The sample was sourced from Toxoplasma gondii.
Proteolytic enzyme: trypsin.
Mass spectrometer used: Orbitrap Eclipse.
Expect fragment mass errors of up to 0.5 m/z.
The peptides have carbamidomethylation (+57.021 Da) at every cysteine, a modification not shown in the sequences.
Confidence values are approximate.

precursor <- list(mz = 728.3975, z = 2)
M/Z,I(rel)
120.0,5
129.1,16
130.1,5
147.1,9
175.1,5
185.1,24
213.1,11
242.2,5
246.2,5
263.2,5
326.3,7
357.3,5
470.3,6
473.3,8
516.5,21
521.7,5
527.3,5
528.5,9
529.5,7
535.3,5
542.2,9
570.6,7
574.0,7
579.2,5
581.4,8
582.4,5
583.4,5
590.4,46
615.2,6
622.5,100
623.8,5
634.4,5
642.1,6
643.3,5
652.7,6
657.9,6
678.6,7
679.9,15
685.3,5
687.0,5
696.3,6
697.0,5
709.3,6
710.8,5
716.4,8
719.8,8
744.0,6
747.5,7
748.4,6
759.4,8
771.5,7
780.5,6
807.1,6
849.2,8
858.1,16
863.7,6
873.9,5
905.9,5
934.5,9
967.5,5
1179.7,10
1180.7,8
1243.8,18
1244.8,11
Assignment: VIPDLM[+15.9949]KDGPQVK
Match confidence: secure, 99%
Other possibilities: nothing close
Modified residues: oxidation on M6 | Formula: C64H110N16O20S | Monoisotopic mass: 1454.7803 Da | Bonds covered: 8 of 12 | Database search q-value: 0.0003 | From protein: Alpha-galactosidase (TGME49_254880, S8FD94) | Location: 593-605 | Residues the ladder does not order: V1-I2, L5-M6, K7-D8, G9-P10
Explained peaks: y1-H2O = 129.1, y1 = 147.1, a2 = 185.1, b2 = 213.1, y2 = 246.2, y3-NH3 = 357.3, y9 2+ = 516.5, y5 = 528.5, b10 2+ = 542.2, y10 2+ = 574.0, y11 2+ = 622.5, b6 = 685.3, y7 = 771.5, b9-H2O = 967.5, y11 = 1243.8, y11 iso1 = 1244.8